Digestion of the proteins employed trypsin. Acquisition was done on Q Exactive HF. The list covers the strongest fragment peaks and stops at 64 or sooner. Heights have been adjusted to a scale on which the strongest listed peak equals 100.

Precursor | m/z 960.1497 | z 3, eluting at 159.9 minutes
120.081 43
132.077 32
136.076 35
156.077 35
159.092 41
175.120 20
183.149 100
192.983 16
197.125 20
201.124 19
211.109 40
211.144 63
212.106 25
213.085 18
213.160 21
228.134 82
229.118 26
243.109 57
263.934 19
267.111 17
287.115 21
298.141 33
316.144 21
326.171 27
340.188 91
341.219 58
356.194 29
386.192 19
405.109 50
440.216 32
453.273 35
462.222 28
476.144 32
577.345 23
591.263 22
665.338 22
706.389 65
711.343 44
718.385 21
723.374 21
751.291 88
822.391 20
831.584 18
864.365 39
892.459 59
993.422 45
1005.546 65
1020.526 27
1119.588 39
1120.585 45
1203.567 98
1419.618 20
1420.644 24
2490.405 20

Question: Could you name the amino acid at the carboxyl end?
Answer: Lysine [K].

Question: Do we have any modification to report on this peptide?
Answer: Yes. To report: carbamidomethylation on C19.

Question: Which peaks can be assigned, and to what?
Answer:
mz,ion
159.092,imm W
183.149,internal PI-CO
211.109,b2-NH3
211.144,internal PI
213.160,internal LV
228.134,b2
243.109,internal NQ
340.188,internal EPI
341.219,b3
356.194,internal LNQ
405.109,internal C[+57.0215]ED
453.273,internal PIEI
462.222,y4
476.144,internal C[+57.0215]EDA
577.345,b5
591.263,y5
706.389,b6
751.291,y6
864.365,y7
892.459,b7
993.422,y8
1005.546,b8
1119.588,b9
1120.585,b9 13C
1203.567,y10
1419.618,y12

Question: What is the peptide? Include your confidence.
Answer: VQLVHEWLNQLVSEPIEIC[+57.0215]EDAEK (confidence 0.99)

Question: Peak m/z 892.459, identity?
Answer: At m/z 892.459: b7, corresponding to the first 7 residues (VQLVHEW), charge 1+.

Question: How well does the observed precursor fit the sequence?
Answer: The m/z should be 960.1479 in theory, so the error is +1.9 ppm.

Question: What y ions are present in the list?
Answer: y4, y5, y6, y7, y8, y10 and y12.